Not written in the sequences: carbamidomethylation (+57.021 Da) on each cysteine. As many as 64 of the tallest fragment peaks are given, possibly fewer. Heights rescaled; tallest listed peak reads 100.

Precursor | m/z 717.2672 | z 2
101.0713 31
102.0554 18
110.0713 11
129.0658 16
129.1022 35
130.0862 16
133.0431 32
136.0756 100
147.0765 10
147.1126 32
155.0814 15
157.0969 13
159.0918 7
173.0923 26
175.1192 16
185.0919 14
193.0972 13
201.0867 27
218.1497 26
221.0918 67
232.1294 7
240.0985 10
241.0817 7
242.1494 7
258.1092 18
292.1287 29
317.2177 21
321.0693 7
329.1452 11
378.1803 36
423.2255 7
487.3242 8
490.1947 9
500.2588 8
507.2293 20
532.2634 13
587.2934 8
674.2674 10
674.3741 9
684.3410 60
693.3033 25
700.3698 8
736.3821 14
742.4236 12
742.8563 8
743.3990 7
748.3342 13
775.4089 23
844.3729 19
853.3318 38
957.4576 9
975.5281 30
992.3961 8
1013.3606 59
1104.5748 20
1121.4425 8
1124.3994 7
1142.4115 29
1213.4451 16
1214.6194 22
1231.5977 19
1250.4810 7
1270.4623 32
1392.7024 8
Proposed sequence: YGAECCWECAK (99%)
PTMs: only the fixed ones
Formula: C59H84N16O20S3
Precursor error: -0.8 ppm
Matched intensity: 60%
Source protein: Uncharacterized protein (NEMVEDRAFT_v1g19149, A7SS57)
Location: 6-16
Organism: Nematostella vectensis
Precursor neutral mass: 1432.520 Da
Identified fragments: y(1) +K 147.1126 | y(2) +A 218.1497 | y(3) +C 378.1803 | y(5) +WE 693.3033 | y(6) +C 853.3318 | y(7) +C 1013.3606 | y(8) +E 1142.4115 | y(9) +A 1213.4451 | y(10) +G 1270.4623 | b(2) +YG 221.0918 | b(3) +A 292.1287 | y(1)-H2O 129.1022 | y(1)-NH3 130.0862 | y(4)-NH3 490.1947 | y(8)-H2O 1124.3994 | a(2) 193.0972 | GA-CO internal 101.0713 | GA internal 129.0658 | AE-CO internal 173.0923 | AE internal 201.0867 | GAE-H2O internal 240.0985 | GAE internal 258.1092 | CC internal 321.0693 | E immonium 102.0554 | C(cam) immonium 133.0431 | Y immonium 136.0756 | W immonium 159.0918

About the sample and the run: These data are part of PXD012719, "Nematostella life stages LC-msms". Sample: Nematostella vectensis. Digestion of the proteins employed trypsin. The mass spectrometer was Q Exactive. These are deconvoluted peaks, so an ion of higher charge, the precursor included, can appear at its 1+ m/z.